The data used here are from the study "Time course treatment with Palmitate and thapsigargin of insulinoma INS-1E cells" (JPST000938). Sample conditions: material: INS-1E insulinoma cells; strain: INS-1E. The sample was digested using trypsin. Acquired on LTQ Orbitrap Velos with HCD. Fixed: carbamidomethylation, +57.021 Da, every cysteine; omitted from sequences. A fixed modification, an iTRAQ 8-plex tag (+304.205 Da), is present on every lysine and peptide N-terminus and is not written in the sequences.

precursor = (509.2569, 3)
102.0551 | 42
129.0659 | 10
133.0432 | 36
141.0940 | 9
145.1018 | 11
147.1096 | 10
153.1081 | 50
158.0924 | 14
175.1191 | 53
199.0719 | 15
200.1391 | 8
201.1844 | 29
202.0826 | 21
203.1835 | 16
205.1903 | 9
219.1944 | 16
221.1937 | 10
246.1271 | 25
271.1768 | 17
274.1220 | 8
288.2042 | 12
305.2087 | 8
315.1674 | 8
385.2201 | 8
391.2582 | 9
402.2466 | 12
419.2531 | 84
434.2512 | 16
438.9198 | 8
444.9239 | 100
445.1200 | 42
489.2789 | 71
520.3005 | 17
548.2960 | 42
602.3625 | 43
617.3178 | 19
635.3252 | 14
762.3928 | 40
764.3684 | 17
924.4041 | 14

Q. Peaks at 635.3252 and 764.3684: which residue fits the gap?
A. Delta = 129.0432; match: glutamate (E) (residue mass 129.0426).

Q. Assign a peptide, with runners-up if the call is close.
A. NESECLSNIR (firm, 99%)

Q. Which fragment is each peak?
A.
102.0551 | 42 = E immonium
129.0659 | 10 = ?
133.0432 | 36 = C(cam) immonium
141.0940 | 9 = ?
145.1018 | 11 = ?
147.1096 | 10 = ?
153.1081 | 50 = ?
158.0924 | 14 = y1-NH3
175.1191 | 53 = y1
199.0719 | 15 = ?
200.1391 | 8 = ?
201.1844 | 29 = ?
202.0826 | 21 = int SN
203.1835 | 16 = ?
205.1903 | 9 = ?
219.1944 | 16 = ?
221.1937 | 10 = ?
246.1271 | 25 = int CL-CO
271.1768 | 17 = y2-NH3
274.1220 | 8 = int CL
288.2042 | 12 = y2
305.2087 | 8 = intact tag
315.1674 | 8 = int LSN
385.2201 | 8 = y3-NH3
391.2582 | 9 = a1
402.2466 | 12 = y3
419.2531 | 84 = b1
434.2512 | 16 = ?
438.9198 | 8 = ?
444.9239 | 100 = ?
445.1200 | 42 = ?
489.2789 | 71 = y4
520.3005 | 17 = a2
548.2960 | 42 = b2
602.3625 | 43 = y5
617.3178 | 19 = b3-H2O
635.3252 | 14 = b3
762.3928 | 40 = y6
764.3684 | 17 = b4
924.4041 | 14 = b5

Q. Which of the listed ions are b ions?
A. b1, b2, b3, b4 and b5.